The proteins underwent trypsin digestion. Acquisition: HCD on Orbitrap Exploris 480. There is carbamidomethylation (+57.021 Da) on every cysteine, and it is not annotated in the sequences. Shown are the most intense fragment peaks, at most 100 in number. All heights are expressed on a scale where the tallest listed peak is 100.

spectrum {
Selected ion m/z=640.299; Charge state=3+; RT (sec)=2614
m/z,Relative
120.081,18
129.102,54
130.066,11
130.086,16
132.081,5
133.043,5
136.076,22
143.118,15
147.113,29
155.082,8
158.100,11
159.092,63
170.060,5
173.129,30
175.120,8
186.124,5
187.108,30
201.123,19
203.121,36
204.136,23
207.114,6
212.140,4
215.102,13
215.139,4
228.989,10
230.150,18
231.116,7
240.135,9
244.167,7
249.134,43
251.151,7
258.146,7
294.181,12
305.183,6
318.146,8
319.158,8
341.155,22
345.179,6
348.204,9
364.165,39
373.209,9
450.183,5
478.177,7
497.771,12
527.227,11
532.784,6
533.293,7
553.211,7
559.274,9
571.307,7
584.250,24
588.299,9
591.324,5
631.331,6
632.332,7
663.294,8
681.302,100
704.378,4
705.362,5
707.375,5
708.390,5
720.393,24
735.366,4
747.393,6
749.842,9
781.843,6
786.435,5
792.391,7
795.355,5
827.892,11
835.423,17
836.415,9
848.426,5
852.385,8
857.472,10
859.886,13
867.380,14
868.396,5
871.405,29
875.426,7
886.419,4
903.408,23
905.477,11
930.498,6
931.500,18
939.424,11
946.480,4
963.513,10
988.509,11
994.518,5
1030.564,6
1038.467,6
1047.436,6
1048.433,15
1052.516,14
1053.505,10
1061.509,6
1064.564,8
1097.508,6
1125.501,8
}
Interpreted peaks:
681.302,y6
159.092,Imm-W
129.102,y1-H2O
364.165,y3
187.108,y2-NH3
173.129,a2
147.113,y1
871.405,y16-CH4SO^2
584.250,y5
903.408,y16^2
204.136,y2
136.076,Imm-Y
341.155,y6^2
201.123,b2
120.081,Imm-F
130.086,y1-NH3
1052.516,b10
867.380,y7
859.886,y15^2
905.477,b9
827.892,y15-CH4SO^2
527.227,y4
988.509,b10-CH4SO
240.135,SAV-H2O internal
318.146,PGY internal
155.082,PG internal
258.146,SAV internal
478.177,PGYC internal
244.167,a3
345.179,SAVS internal
186.124,y2-H2O
133.043,Imm-C(cam)
Best match: ISAVSKDFGM[Oxidation]WPGYCGK
Chance of being right: 0.99
Calculated mass: 1917.8753 Da
Matched intensity: 53%
Backbone bonds with an ion: 10 of 16
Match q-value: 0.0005